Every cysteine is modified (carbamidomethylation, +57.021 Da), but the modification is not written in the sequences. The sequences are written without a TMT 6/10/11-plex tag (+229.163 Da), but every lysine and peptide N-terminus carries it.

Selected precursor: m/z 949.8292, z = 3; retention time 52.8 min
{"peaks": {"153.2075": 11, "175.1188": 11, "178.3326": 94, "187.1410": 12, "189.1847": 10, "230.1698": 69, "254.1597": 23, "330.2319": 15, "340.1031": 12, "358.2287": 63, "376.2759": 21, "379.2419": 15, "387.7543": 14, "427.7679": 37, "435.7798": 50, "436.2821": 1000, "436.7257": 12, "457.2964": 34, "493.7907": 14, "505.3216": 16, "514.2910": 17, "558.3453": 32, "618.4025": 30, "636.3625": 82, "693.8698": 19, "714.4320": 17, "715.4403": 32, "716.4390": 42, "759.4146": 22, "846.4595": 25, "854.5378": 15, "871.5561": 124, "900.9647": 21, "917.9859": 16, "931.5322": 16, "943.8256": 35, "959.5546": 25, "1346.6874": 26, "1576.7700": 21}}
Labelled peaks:
376.2759 y1
505.3216 y2
618.4025 y3
387.7543 y4²⁺
871.5561 y5
436.2821 y5²⁺
493.7907 y6²⁺
636.3625 y9²⁺
693.8698 y10²⁺
358.2287 b1
457.2964 b2
558.3453 b3
759.4146 b5
846.4595 b6
1576.7700 b13
379.2419 y4-NH3²⁺
854.5378 y5-NH3
427.7679 y5-NH3²⁺
330.2319 a1
943.8256 precursor-H2O³⁺
254.1597 int(PR)
230.1698 whole tag
Rank 1: QVTSNSLSGTQEDGLDDPRLEK 99%
Chemical formula: C113[13C]8H201N31[15N]2O45; Calculated mass: 2846.4663 Da; Mass error: -0.2 ppm; Bonds covered: 13 of 21; From protein: Alpha-2-macroglobulin receptor-associated protein (LRPAP1, P30533); Organism: Homo sapiens; Stretches of unproven order: S4-N5, L7-E12, G14-D16

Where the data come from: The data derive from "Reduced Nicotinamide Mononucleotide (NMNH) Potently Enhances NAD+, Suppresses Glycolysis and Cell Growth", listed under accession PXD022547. The analysed material came from Homo sapiens. Conditions of this sample: material: cultured cells. The protein sample was treated with trypsin for digestion. Spectra from Orbitrap Fusion Lumos, fragmentation method HCD.